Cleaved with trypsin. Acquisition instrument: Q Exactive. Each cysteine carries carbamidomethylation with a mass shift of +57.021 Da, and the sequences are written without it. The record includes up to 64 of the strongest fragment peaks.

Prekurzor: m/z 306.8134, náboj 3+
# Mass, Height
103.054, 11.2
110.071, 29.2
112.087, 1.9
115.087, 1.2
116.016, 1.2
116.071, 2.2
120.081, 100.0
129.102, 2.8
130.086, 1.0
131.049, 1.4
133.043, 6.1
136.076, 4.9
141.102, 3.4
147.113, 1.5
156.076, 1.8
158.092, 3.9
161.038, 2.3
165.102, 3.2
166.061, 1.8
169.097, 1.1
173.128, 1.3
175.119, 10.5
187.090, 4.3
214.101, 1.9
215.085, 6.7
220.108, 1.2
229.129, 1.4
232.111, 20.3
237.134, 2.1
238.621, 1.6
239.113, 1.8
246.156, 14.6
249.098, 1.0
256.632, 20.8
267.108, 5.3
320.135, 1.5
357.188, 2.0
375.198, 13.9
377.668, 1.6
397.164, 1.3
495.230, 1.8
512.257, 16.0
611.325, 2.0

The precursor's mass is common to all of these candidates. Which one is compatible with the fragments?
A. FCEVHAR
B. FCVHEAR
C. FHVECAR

Select B (FCVHEAR). Count the b and y ions that match: 3 for A, 6 for B and 2 for C.

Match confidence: confident
Peak assignments: y1 (175.119) | y2 (246.156) | y3 (375.198) | y4 (512.257) | y4++ (256.632) | y5 (611.325) | y1-NH3 (158.092) | y2-NH3 (229.129) | y3-H2O (357.188) | y4-NH3 (495.230) | y6-NH3++ (377.668) | int(VH) (237.134) | int(HE-CO) (239.113) | int(HE-H2O) (249.098) | int(HE) (267.108) | int(CVH) (397.164) | H immonium (110.071) | R-NH3 immonium (112.087) | F immonium (120.081) | C(cam) immonium (133.043)